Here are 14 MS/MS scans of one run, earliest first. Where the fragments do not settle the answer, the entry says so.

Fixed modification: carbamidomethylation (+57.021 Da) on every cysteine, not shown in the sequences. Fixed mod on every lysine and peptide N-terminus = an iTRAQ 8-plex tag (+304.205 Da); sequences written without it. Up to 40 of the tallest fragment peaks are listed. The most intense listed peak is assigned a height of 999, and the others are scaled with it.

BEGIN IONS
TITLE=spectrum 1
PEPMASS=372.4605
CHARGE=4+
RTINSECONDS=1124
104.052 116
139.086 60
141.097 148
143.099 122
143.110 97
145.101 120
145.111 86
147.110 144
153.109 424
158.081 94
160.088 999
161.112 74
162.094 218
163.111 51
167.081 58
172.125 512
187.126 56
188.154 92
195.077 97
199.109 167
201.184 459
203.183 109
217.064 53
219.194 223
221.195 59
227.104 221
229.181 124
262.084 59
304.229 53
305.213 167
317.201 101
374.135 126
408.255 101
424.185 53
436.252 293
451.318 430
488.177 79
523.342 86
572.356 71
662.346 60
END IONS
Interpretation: MPEM(ox)NIK
Chance of being right: 0.90
Alternative assignments: nothing close
Calculated mass: 1485.8145 Da; Explained intensity: 17%; Cleavages seen: 3 of 6; Observed mass: 1485.813 Da
Matched peaks: 104.05 (imm. M) | 305.21 (whole tag) | 408.26 (a1) | 436.25 (b1) | 451.32 (y1) | 662.35 (b3)

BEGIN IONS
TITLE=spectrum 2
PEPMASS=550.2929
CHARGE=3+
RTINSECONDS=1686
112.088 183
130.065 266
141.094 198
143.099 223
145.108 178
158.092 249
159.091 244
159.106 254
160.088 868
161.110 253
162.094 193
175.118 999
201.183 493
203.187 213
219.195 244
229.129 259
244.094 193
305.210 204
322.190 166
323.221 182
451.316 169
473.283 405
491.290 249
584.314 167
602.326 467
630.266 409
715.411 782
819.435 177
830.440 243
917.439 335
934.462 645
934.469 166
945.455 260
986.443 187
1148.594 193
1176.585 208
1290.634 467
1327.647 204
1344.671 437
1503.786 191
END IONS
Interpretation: WGRDDIENIAR
Chance of being right: 0.99
Alternative assignments: nothing close
Calculated mass: 1647.8636 Da; Explained intensity: 50%; Cleavages seen: 8 of 10; Observed mass: 1647.857 Da
Matched peaks: 158.09 (y1-NH3) | 159.09 (imm. W) | 175.12 (y1) | 229.13 (y2-NH3) | 244.09 (internal EN) | 305.21 (whole tag) | 473.28 (y4) | 491.29 (b1) | 584.31 (y5-H2O) | 602.33 (y5) | 715.41 (y6) | 819.44 (b4) | 830.44 (y7) | 917.44 (b5-NH3) | 934.47 (b5) | 945.46 (y8) | 1148.59 (a7) | 1176.59 (b7) | 1290.63 (b8)

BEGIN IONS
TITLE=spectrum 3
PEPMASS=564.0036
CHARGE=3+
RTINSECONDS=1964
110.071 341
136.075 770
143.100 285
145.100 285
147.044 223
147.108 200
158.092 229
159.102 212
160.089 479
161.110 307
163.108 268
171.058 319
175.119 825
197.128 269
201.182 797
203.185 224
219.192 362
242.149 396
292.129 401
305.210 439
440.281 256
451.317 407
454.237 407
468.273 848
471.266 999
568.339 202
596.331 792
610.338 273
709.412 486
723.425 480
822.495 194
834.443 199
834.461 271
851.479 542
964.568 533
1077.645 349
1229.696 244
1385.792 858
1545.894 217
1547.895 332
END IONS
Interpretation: YQLLQLRPAQR
Chance of being right: 0.99
Alternative assignments: nothing close
Calculated mass: 1688.9993 Da; Explained intensity: 55%; Cleavages seen: 6 of 10; Observed mass: 1688.989 Da
Matched peaks: 136.08 (imm. Y) | 158.09 (y1-NH3) | 175.12 (y1) | 242.15 (internal QL) | 305.21 (whole tag) | 440.28 (a1) | 454.24 (y4-NH3) | 468.27 (b1) | 471.27 (y4) | 568.34 (a2) | 596.33 (b2) | 610.34 (y5-NH3) | 709.41 (b3) | 723.43 (y6-NH3) | 822.50 (b4) | 851.48 (y7-NH3) | 964.57 (y8-NH3) | 1077.65 (y9-NH3)

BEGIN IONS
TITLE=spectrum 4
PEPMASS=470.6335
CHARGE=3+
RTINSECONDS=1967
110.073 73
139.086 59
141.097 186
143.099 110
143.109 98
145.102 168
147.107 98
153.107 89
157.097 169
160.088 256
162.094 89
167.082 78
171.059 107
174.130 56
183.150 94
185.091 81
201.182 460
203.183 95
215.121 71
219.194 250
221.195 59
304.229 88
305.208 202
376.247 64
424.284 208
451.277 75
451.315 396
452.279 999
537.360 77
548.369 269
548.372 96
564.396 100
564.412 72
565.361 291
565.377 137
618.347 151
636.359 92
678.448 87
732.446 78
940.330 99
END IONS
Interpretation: FPSPILK
Chance of being right: 0.45
Alternative assignments: FPSPIIK 0.45
Observed mass: 1408.879 Da
Matched peaks under the best match: 424.28 (a1) | 451.32 (y1) | 452.28 (b1) | 564.40 (y2) | 618.35 (b3-H2O) | 636.36 (b3)

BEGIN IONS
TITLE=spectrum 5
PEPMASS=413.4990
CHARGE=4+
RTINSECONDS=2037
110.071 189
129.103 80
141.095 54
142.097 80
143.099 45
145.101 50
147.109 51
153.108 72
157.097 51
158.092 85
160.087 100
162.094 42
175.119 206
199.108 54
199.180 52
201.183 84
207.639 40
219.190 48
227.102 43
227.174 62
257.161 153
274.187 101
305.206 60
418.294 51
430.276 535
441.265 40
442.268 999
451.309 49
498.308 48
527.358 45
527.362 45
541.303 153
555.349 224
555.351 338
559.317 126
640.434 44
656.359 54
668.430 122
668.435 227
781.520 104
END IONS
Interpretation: HLLLVDPEGVVR
Chance of being right: 0.99
Alternative assignments: nothing close
Calculated mass: 1649.9771 Da; Explained intensity: 75%; Cleavages seen: 9 of 11; Observed mass: 1649.967 Da
Matched peaks: 110.07 (imm. H) | 129.10 (internal GV-CO) | 157.10 (internal GV) | 158.09 (y1-NH3) | 175.12 (y1) | 199.11 (internal PE-CO) | 199.18 (internal LL-CO) | 227.10 (internal PE) | 227.17 (internal LL) | 257.16 (y2-NH3) | 274.19 (y2) | 430.28 (y4) | 442.27 (b1) | 498.31 (b6²⁺) | 527.36 (a2) | 541.30 (y5-H2O) | 555.35 (b2) | 559.32 (y5) | 640.43 (a3) | 656.36 (y6) | 668.44 (b3) | 781.52 (b4)

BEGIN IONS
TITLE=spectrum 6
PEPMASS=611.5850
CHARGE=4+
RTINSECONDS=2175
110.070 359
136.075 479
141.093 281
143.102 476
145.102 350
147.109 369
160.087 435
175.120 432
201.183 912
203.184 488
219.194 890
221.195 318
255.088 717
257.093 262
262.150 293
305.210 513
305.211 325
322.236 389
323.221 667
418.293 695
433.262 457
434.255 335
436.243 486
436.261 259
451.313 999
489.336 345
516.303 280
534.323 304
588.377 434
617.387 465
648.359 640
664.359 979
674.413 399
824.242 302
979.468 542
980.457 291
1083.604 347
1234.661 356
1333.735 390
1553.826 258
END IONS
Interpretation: LAQGPELAEDDADLLHK
Chance of being right: 0.90
Alternative assignments: nothing close
Calculated mass: 2442.3216 Da; Explained intensity: 22%; Cleavages seen: 6 of 16; Observed mass: 2442.311 Da
Matched peaks: 110.07 (imm. H) | 305.21 (whole tag) | 418.29 (b1) | 451.31 (y1) | 489.34 (b2) | 588.38 (y2) | 617.39 (b3) | 674.41 (b4)

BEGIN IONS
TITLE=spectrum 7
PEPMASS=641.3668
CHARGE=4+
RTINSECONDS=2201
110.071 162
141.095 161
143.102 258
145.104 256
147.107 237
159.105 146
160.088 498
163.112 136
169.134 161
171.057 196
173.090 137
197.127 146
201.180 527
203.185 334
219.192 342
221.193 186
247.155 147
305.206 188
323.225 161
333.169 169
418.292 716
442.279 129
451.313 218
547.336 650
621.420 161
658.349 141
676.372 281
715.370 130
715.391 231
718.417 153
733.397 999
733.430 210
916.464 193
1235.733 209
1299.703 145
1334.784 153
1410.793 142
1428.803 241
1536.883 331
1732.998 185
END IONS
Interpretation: LEEGPPVTTVLTREDGLK
Chance of being right: 0.99
Alternative assignments: nothing close
Calculated mass: 2561.4526 Da; Explained intensity: 45%; Cleavages seen: 11 of 17; Observed mass: 2561.438 Da
Matched peaks: 169.13 (internal PV-CO) | 197.13 (internal PV) | 418.29 (b1) | 451.31 (y1) | 547.34 (b2) | 621.42 (y3) | 676.37 (b3) | 715.39 (b4-H2O) | 718.42 (y10²⁺) | 733.40 (b4) | 1235.73 (y8) | 1334.78 (y9) | 1536.88 (y11) | 1733.00 (y13)

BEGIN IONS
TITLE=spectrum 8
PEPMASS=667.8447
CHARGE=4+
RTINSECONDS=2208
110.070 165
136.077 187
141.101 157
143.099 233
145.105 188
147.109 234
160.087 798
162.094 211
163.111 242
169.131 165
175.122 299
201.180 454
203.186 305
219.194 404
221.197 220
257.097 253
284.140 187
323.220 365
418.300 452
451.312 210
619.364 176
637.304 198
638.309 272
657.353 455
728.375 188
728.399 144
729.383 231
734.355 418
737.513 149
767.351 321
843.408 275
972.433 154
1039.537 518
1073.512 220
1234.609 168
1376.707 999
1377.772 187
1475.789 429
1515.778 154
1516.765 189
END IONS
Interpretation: TMDDMGKEIPVDAPWQAR
Chance of being right: 0.90
Alternative assignments: nothing close
Calculated mass: 2667.3610 Da; Explained intensity: 19%; Cleavages seen: 7 of 17; Observed mass: 2667.350 Da
Matched peaks: 175.12 (y1) | 657.35 (y5) | 728.38 (y6) | 767.35 (b4) | 843.41 (y7) | 1039.54 (y9) | 1516.77 (b8)

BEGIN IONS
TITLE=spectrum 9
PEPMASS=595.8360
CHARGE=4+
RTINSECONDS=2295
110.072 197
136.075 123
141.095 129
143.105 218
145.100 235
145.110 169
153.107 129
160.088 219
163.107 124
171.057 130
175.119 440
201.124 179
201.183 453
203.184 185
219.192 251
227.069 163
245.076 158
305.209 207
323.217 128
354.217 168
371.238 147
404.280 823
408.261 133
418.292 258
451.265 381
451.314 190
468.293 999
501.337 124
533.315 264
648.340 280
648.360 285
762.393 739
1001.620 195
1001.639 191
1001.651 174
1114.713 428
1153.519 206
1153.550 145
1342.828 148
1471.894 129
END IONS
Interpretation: VEDNFEDIITKPPVR
Chance of being right: 0.99
Alternative assignments: nothing close
Calculated mass: 2379.3259 Da; Explained intensity: 56%; Cleavages seen: 12 of 14; Observed mass: 2379.315 Da
Matched peaks: 175.12 (y1) | 245.08 (internal ED) | 305.21 (whole tag) | 354.22 (y3-NH3) | 371.24 (y3) | 404.28 (b1) | 451.27 (y4-NH3) | 468.29 (y4) | 533.32 (b2) | 648.36 (b3) | 762.39 (b4) | 1001.64 (y6) | 1114.71 (y7) | 1153.52 (b7) | 1342.83 (y9) | 1471.89 (y10)

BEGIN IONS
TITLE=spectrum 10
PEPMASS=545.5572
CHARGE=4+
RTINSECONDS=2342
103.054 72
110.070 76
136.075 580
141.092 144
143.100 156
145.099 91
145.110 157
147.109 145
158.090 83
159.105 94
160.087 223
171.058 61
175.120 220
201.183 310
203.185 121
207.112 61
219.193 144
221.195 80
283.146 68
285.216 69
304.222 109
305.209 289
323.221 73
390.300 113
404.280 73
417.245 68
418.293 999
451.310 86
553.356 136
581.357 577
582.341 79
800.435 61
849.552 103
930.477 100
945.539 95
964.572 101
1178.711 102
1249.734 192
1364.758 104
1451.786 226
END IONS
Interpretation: LYFSDATLDKIER
Chance of being right: 0.99
Alternative assignments: nothing close
Calculated mass: 2178.2146 Da; Explained intensity: 60%; Cleavages seen: 10 of 12; Observed mass: 2178.200 Da
Matched peaks: 136.08 (imm. Y) | 158.09 (y1-NH3) | 175.12 (y1) | 305.21 (whole tag) | 390.30 (a1) | 417.25 (y3) | 418.29 (b1) | 553.36 (a2) | 581.36 (b2) | 849.55 (y4) | 930.48 (b5) | 964.57 (y5) | 1178.71 (y7) | 1249.73 (y8) | 1364.76 (y9) | 1451.79 (y10)

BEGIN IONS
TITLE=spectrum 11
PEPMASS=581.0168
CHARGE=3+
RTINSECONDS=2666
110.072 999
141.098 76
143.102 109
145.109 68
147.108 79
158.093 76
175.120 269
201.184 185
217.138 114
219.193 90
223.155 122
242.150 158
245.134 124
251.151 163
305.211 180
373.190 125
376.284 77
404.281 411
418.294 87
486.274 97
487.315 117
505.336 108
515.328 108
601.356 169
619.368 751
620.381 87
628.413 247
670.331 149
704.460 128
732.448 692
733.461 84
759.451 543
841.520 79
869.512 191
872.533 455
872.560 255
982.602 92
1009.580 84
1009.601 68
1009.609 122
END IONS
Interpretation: VTNLHLMLQLVR
Chance of being right: 0.99
Alternative assignments: nothing close
Calculated mass: 1740.0387 Da; Explained intensity: 79%; Cleavages seen: 9 of 11; Observed mass: 1740.029 Da
Matched peaks: 110.07 (imm. H) | 158.09 (y1-NH3) | 175.12 (y1) | 223.16 (internal LH-CO) | 242.15 (internal LQ) | 251.15 (internal LH) | 305.21 (whole tag) | 373.19 (internal MLQ) | 376.28 (a1) | 404.28 (b1) | 486.27 (internal LMLQ) | 487.32 (b2-H2O) | 505.34 (b2) | 515.33 (y4) | 601.36 (b3-H2O) | 619.37 (b3) | 628.41 (y5) | 704.46 (a4) | 732.45 (b4) | 759.45 (y6) | 841.52 (a5) | 869.51 (b5) | 872.53 (y7) | 982.60 (b6) | 1009.60 (y8)

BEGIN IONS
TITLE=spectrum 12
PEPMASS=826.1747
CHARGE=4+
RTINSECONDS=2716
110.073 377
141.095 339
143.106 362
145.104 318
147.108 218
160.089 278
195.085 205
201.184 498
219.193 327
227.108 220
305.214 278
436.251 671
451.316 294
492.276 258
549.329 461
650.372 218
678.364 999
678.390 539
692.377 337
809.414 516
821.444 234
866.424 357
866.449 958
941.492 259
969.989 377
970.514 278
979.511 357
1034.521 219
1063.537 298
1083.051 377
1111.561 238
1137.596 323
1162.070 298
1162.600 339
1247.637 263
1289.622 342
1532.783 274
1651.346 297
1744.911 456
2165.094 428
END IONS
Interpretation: MLEMGITGPEGHVLSRPEELEAEAVFR
Chance of being right: 0.99
Alternative assignments: nothing close
Calculated mass: 3300.6789 Da; Explained intensity: 59%; Cleavages seen: 16 of 26; Observed mass: 3300.670 Da
Matched peaks: 110.07 (imm. H) | 436.25 (b1) | 549.33 (b2) | 650.37 (a3) | 678.39 (b3) | 692.38 (y6) | 809.41 (b4) | 866.45 (b5) | 941.49 (y16²⁺) | 969.99 (y17²⁺) | 979.51 (b6) | 1034.52 (y18²⁺) | 1063.54 (y9) | 1083.05 (y19²⁺) | 1111.56 (y20²⁺) | 1137.60 (b8) | 1162.07 (y21²⁺) | 1289.62 (y11) | 1532.78 (y13) | 1651.35 (p²⁺) | 1744.91 (y15) | 2165.09 (y19)

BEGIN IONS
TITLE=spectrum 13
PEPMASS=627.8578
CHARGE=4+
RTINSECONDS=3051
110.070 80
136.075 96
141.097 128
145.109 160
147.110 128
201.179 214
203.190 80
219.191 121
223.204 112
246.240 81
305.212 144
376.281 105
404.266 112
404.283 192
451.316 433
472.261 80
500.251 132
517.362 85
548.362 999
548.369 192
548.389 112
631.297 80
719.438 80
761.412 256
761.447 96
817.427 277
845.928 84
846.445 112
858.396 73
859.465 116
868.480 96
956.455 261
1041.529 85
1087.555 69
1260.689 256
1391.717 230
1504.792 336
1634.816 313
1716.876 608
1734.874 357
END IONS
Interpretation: VLEDVREDMLETLIPK
Chance of being right: 0.99
Alternative assignments: nothing close
Calculated mass: 2507.4130 Da; Explained intensity: 44%; Cleavages seen: 10 of 15; Observed mass: 2507.402 Da
Matched peaks: 305.21 (whole tag) | 376.28 (a1) | 404.28 (b1) | 451.32 (y1) | 517.36 (b2) | 548.37 (y2) | 761.45 (b4) | 817.43 (b11²⁺) | 1260.69 (b8) | 1391.72 (b9) | 1504.79 (b10) | 1716.88 (b12-H2O) | 1734.87 (b12)

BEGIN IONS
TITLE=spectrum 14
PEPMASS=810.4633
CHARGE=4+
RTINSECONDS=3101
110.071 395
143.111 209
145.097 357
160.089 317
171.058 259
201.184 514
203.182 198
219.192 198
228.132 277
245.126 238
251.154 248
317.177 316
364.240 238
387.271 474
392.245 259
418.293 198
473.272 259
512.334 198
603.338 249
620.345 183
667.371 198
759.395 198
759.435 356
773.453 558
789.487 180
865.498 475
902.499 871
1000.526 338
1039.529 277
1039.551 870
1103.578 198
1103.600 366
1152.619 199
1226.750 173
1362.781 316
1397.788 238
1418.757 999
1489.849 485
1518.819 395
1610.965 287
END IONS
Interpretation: SFQAERPALNVVIFPLLHEGLTDVIR
Chance of being right: 0.90
Alternative assignments: nothing close
Calculated mass: 3237.8181 Da; Explained intensity: 49%; Cleavages seen: 12 of 25; Observed mass: 3237.824 Da
Matched peaks: 110.07 (imm. H) | 245.13 (internal FP) | 387.27 (y3) | 392.25 (b1) | 603.34 (y5) | 667.37 (b3) | 759.44 (b11²⁺) | 773.45 (y7) | 865.50 (b13²⁺) | 902.50 (y8) | 1039.55 (y9) | 1103.58 (b7-NH3) | 1152.62 (y10) | 1362.78 (y12) | 1418.76 (b10)

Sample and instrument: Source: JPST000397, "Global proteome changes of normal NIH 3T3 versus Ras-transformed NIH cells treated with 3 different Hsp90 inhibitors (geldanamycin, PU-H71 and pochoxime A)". Sample from Mus musculus. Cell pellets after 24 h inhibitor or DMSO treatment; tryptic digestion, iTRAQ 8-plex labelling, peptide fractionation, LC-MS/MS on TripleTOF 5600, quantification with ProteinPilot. Sample conditions: material: cultured fibroblast cells; time: 24 h treatment; medium: DMEM with 10% fetal bovine serum; mixed in run: normal NIH-3T3 and Ras-transformed NIH-3T3 cells treated with vehicle (DMSO), geldanamycin, PU-H71 or pochoxime A. enzyme=trypsin. Measured on TripleTOF 5600.